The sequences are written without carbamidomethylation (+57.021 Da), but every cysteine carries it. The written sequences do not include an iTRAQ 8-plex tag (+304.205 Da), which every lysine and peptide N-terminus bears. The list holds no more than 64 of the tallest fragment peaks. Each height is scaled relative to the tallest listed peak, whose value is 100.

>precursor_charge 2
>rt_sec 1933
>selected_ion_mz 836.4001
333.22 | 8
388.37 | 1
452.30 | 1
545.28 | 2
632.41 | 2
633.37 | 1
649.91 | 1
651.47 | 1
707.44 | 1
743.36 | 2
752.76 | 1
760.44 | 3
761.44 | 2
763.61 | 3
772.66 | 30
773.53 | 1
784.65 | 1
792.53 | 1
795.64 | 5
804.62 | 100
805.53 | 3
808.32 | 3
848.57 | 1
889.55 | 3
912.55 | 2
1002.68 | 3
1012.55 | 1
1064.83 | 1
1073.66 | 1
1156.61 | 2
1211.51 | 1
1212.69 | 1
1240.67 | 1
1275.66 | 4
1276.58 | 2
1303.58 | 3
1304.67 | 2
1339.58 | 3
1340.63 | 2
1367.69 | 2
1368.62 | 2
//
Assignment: M[+15.9949]M[+15.9949]ALEQSPDGTR
Confidence in the match: good, 90%
Modifications: oxidation on M1 and oxidation on M2; Chemical formula: C60[13C]7H114N19[15N]O25S2; Precursor error: -3.2 ppm; Matched intensity: 15%; Bonds covered: 6 of 11; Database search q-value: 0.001; Neutral mass: 1670.786 Da
Fragment matches: y3 +GTR at 333.22; y5 +PD at 545.28; y6 +S at 632.41; y7 +Q at 760.44; y8 +E at 889.55; y9 +L at 1002.68; b5 at 912.55; b9 at 1339.58; y7-NH3 at 743.36; y6 M+1 at 633.37; y7 M+1 at 761.44; b9 M+1 at 1340.63

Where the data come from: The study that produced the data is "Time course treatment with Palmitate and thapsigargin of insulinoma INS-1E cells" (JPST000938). The sample was sourced from Rattus rattus. Sample conditions: material: INS-1E insulinoma cells; strain: INS-1E. Proteolysis was carried out with trypsin. How were the spectra acquired? On LTQ Orbitrap Velos, using CID. MS2 resolution: low (0.5 m/z tolerance).